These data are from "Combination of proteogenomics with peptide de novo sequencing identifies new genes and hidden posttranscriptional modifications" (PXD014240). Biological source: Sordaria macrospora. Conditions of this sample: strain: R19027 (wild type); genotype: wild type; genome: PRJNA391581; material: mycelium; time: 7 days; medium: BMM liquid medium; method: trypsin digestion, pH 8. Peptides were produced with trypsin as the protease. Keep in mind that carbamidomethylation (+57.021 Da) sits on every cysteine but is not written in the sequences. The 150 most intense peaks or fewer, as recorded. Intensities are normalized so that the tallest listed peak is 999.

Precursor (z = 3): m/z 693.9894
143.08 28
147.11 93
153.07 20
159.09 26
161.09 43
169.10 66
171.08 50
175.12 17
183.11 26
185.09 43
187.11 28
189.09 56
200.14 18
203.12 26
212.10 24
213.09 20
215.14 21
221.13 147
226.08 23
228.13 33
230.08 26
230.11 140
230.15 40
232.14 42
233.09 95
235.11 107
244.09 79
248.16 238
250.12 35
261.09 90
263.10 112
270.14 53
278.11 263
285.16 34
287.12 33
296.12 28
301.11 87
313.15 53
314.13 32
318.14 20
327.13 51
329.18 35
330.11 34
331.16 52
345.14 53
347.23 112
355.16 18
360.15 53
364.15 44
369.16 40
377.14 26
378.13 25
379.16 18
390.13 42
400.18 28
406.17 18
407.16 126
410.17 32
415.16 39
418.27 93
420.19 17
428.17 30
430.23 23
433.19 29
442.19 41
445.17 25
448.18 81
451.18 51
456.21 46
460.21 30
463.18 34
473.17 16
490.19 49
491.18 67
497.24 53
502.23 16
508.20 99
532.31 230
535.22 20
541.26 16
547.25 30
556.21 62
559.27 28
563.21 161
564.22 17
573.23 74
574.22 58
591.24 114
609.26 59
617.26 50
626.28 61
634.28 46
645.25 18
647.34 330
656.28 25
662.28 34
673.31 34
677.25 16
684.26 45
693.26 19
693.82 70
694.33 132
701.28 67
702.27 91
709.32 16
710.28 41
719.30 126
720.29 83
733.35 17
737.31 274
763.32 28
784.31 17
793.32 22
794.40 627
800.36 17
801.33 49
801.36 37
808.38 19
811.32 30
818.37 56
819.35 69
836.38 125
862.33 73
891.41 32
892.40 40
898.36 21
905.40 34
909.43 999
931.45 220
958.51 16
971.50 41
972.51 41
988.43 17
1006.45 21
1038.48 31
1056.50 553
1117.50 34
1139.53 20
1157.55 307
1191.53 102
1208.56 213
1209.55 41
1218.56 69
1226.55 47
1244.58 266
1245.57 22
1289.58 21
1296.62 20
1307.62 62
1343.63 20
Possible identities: {"YNETTQVSTFDFDNAVTK": "secure, 99%"}
Formula: C91H134N22O34
Error: +1.5 ppm
Share of listed intensity explained: 65%
Bonds covered: 16 of 17
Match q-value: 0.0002
Protein match: Aminopeptidase (SMACR_00380, A0A8S8ZP02)
Observed mass: 2078.946 Da
Termini: one end was not made by the enzyme
Peaks accounted for: 147.11 = y1, 161.09 = internal ST-CO, 169.10 = internal VS-H2O, 171.08 = internal ST-H2O, 187.11 = internal VS, 189.09 = internal ST, 200.14 = internal QV-CO, 212.10 = internal TQ-H2O, 226.08 = internal NE-H2O, 228.13 = internal QV, 230.08 = internal DN, 230.11 = internal TQ, 230.15 = y2-H2O, 235.11 = internal FD-CO, 244.09 = internal NE, 248.16 = y2, 250.12 = a2, 261.09 = b2-NH3, 263.10 = internal FD, 278.11 = b2, 285.16 = internal NAV, 301.11 = internal DNA, 313.15 = internal TTQ-H2O, 327.13 = internal NET-H2O, 329.18 = internal TQV, 331.16 = internal TTQ, 345.14 = internal NET, 347.23 = y3, 364.15 = internal TFD, 377.14 = internal FDN, 378.13 = internal DFD, 379.16 = a3, 390.13 = b3-NH3, 400.18 = internal DNAV, 407.16 = b3, 418.27 = y4, 430.23 = internal TTQV, 448.18 = internal FDNA, 451.18 = internal STFD, 460.21 = internal ETTQ, 491.18 = b4-NH3, 508.20 = b4, 532.31 = y5, 591.24 = b5-H2O, 609.26 = b5, 647.34 = y6, 709.32 = a6, 719.30 = b6-H2O, 720.29 = b6-NH3, 737.31 = b6, 794.40 = y7, 818.37 = b7-H2O, 819.35 = b7-NH3, 836.38 = b7, 905.40 = b8-H2O, 909.43 = y8, 1006.45 = b9-H2O, 1038.48 = y9-H2O, 1056.50 = y9, 1139.53 = y10-H2O, 1157.55 = y10, 1244.58 = y11